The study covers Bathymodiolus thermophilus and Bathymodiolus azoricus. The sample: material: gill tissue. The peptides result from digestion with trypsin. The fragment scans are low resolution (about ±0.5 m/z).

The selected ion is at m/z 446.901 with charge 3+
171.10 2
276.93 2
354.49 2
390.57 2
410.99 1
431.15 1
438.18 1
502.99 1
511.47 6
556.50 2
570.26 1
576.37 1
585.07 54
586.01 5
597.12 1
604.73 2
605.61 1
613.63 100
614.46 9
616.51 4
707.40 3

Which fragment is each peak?
354.49 → y5 2+
390.57 → y9 3+
511.47 → y8 2+
585.07 → y9 2+
613.63 → y10 2+
707.40 → y5

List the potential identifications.
IGFNSIHFFEK
Estimated confidence: confident
Alternatives: none found

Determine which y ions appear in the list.
y5, y8, y9 and y10.